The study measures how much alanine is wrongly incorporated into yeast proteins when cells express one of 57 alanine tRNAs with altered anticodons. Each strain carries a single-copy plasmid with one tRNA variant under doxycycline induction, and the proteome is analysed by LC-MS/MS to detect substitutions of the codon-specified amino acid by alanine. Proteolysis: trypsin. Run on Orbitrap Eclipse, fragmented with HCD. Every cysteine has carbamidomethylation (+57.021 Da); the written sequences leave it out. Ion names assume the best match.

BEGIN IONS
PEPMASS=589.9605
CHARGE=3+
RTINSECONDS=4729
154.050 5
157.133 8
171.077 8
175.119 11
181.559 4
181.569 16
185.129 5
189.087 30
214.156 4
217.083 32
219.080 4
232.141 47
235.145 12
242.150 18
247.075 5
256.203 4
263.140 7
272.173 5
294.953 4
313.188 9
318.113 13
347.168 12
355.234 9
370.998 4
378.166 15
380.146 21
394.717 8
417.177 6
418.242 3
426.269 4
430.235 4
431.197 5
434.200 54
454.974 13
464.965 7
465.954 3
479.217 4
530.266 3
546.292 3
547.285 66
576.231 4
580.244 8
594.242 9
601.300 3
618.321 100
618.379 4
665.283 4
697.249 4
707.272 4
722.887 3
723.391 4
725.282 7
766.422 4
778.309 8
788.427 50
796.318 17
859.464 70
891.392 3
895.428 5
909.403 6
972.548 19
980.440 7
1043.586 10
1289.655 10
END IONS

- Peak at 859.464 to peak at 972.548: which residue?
  The interval measures 113.084 and matches leucine or isoleucine (L/I), residue mass 113.084.

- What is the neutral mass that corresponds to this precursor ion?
  From (m/z − 1.00728) × 3 we get 1766.860 Da.

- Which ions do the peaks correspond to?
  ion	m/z
y1 +R	175.12
y2 +G	232.14
y3 +D	347.17
y4 +S	434.20
y5 +L	547.29
y6 +A	618.32
y7 +K[Acetyl]	788.43
y7^2	394.72
y8 +A	859.46
y8^2	430.24
y9 +I	972.55
y10 +A	1043.59
y12 +DM	1289.66
b2 +SE	217.08
b3 +Y	380.15
b4 +V	479.22
b5 +D	594.24
b6 +M	725.28
b7 +A	796.32
b8 +I	909.40
b9 +A	980.44
y4-NH3	417.18
y6-NH3	601.30
b5-H2O	576.23
b6-H2O	707.27
b7-H2O	778.31
b8-H2O	891.39
a2	189.09
internal AI-CO	157.13
internal AI	185.13
internal AK[Acetyl]-CO	214.16
internal DM-CO	219.08
internal YV-CO	235.15
internal AK[Acetyl]	242.15
internal DM	247.08
internal YV	263.14
internal AK[Acetyl]A	313.19
internal DMA	318.11
internal IAK[Acetyl]	355.23
internal YVD	378.17
internal AIAK[Acetyl]	426.27
internal DMAI	431.20

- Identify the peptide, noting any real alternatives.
  #1 SEYVDMAIAK[Acetyl]ALSDGR [99%]

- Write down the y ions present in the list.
  y1, y2, y3, y4, y5, y6, y7, y8, y9, y10 and y12.